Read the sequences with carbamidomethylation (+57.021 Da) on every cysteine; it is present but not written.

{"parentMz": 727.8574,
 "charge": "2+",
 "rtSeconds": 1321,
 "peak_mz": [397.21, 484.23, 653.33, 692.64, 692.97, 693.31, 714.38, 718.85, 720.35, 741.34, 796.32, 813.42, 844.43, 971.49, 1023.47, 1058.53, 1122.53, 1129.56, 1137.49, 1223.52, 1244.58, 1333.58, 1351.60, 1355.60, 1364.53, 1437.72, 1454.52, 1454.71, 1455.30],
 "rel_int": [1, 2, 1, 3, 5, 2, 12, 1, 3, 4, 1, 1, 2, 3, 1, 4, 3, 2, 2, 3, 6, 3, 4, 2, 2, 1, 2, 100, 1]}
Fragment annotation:
714.38: y6
971.49: y8 +QE
1058.53: y9 +S
1129.56: y10 +A
1244.58: y11 +D
397.21: b4
484.23: b5 +S
741.34: b7 +QE
1023.47: b10 +PGQ
1122.53: b11 +V
718.85: p-H2O++
Suggested sequence: PIDASQEPGQVWK (confidence 0.99)
Elemental formula: C65H99N17O21 | Calculated monoisotopic mass: 1453.7201 Da | Matched intensity: 22% | Protein match: Adenylate kinase (ADK1, A0A9W4UA43) | Position in protein: 309-321 | Protein's organism: Periconia digitata | Observed mass: 1453.700 Da | Stretches of unproven order: P1-I2, Q6-E7, P8-Q10, W12-K13

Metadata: The sample under study is from Periconia digitata. Conditions of this sample: strain: Y3 (CNCM I-4278); material: mycelium. The enzyme used for digestion was trypsin. Which instrument? timsTOF Pro.